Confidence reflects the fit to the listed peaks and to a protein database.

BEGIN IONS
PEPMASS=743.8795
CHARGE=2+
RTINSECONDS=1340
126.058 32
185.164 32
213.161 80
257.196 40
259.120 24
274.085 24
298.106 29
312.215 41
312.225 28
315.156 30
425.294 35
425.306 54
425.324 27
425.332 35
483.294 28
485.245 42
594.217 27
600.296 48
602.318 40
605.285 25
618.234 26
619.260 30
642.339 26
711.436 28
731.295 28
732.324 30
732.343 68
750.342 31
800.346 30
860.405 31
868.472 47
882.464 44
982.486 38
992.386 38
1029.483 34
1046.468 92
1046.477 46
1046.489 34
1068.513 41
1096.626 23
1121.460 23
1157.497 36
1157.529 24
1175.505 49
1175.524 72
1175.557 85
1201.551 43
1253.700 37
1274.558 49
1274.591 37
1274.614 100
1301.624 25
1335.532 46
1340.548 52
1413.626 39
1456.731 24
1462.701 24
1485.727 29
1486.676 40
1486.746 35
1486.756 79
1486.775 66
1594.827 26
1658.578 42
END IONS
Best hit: LVVEWQLQDDKN (near certain)
Chemical formula: C66H103N17O22
Theoretical neutral mass: 1485.7464 Da
Precursor mass error: -1.3 ppm
Intensity explained: 20%
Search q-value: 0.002
Taxon: Homo sapiens
Observed mass: 1485.744 Da
Residues the ladder does not order: L1-V2, Q8-N12
Matched peaks: 185.164 (a2), 213.161 (b2), 312.225 (b3), 619.260 (y5), 732.343 (y6), 860.405 (y7), 868.472 (b7), 1046.489 (y8), 1157.529 (y9-H2O), 1175.524 (y9), 1274.591 (y10), 1486.746 (precursor)

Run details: Source organism: Homo sapiens. Experimental condition: run type: fraction series; strain: IHW09084; material: HLA-homozygous B lymphoblastoid cells; medium: RPMI with 15% fetal bovine serum and sodium pyruvate; extract: HLA-DQ-bound peptides (SPVL3 antibody affinity eluate); fraction: RP-HPLC fraction 21. There was no protease digestion in this experiment. Analysis was carried out on TripleTOF 5600.